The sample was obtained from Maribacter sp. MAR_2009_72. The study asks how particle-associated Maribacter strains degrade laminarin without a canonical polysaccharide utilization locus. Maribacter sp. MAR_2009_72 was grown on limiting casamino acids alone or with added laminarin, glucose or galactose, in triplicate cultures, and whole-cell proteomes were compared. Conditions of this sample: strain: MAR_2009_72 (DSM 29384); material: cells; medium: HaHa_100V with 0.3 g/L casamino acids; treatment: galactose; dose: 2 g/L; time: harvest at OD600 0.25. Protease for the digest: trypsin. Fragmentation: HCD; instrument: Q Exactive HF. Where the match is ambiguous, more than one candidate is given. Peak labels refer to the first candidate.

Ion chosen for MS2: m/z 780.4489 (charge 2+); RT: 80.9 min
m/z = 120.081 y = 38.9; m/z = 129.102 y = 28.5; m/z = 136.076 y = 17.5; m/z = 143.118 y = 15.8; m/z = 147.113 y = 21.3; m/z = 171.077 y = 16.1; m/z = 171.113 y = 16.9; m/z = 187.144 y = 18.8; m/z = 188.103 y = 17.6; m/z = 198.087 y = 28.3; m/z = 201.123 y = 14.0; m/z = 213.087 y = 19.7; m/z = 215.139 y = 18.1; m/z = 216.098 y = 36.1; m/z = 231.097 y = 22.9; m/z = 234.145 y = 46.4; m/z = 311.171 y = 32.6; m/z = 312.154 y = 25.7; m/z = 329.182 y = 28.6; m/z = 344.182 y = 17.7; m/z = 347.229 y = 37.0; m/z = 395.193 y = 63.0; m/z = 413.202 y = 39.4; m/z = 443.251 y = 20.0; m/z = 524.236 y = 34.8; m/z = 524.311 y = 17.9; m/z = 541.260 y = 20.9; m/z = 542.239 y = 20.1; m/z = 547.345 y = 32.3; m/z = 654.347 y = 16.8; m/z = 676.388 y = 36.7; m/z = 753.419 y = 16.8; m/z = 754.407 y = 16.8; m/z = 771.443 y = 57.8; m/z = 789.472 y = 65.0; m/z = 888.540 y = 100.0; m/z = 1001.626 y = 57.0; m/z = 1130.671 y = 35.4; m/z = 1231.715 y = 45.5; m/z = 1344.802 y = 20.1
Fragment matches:
129.102 → y1-H2O
147.113 → y1
187.144 → int LT-CO
188.103 → a2
198.087 → b2-H2O
201.123 → int SL
213.087 → int TE-H2O
215.139 → int LT
216.098 → b2
231.097 → int TE
234.145 → y2
311.171 → b3-H2O
312.154 → b3-NH3
329.182 → b3
344.182 → int LTE
347.229 → y3
413.202 → b4-NH3
443.251 → int TEIV
541.260 → b5-H2O
547.345 → y5
654.347 → b6-H2O
676.388 → y6
753.419 → b7-H2O
771.443 → precursor-H2O 2+
789.472 → y7
888.540 → y8
1001.626 → y9
1130.671 → y10
1231.715 → y11
1344.802 → y12
What it could be:
- QSLTEIVIESIISK (99%)
PTMs: none; Elemental formula: C69H122N16O24; Calculated monoisotopic mass: 1558.8818 Da; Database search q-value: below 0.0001; Neutral mass: 1558.883 Da